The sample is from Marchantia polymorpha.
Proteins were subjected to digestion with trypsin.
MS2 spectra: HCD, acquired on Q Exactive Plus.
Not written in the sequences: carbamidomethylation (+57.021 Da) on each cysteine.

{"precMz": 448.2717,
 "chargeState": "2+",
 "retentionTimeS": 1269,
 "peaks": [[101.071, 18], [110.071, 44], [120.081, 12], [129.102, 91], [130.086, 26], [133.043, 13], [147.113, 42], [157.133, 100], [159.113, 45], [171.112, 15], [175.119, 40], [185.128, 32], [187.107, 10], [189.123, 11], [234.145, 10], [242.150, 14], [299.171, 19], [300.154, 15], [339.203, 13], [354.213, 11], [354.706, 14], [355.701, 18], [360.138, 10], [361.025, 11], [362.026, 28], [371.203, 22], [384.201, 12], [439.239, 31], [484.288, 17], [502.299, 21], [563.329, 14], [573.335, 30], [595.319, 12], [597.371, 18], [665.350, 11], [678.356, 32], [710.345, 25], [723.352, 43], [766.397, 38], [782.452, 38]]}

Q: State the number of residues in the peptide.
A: Peptide length = 8 residues.

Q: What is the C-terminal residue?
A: Lysine (K).

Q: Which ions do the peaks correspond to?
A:
m/z 101.071: imm. Q
m/z 110.071: imm. H
m/z 129.102: y1-H2O
m/z 130.086: y1-NH3
m/z 147.113: y1
m/z 171.112: b2
m/z 234.145: y2
m/z 299.171: b3
m/z 354.213: y6-H2O(2+)
m/z 354.706: y6-NH3(2+)
m/z 371.203: y3
m/z 484.288: y4
m/z 597.371: y5
m/z 782.452: y7

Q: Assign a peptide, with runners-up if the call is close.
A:
- LGQIIHSK 99%